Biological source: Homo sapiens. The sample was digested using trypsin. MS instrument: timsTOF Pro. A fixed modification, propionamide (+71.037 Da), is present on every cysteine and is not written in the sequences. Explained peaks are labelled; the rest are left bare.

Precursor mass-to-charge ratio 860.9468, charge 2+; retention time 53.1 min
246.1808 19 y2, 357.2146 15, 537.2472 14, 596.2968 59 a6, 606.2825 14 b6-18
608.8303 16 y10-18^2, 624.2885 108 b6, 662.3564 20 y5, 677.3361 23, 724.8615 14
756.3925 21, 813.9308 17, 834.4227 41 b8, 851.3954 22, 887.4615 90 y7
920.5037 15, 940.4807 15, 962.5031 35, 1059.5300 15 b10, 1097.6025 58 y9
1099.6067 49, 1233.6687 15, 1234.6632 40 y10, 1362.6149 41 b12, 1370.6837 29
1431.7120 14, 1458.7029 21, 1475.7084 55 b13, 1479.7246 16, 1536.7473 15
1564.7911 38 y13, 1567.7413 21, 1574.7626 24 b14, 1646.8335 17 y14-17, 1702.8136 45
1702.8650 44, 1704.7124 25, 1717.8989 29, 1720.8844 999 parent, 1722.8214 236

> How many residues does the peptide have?
Residue count: 15.

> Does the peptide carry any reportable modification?
No, nothing to report.

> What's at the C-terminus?
Lysine, written K.

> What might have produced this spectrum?
* GVGWSHPLPQCEIVK (very strong)

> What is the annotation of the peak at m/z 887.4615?
The peak at m/z 887.4615 is the ion y7, which here means the last 7 residues (PQCEIVK), charge 1+.

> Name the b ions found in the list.
b6, b8, b10, b12, b13 and b14.

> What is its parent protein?
C4b-binding protein alpha chain (C4BPA, P04003), residues 160 to 174.

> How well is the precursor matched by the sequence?
The theoretical m/z is 860.9456, which gives an error of +1.4 ppm.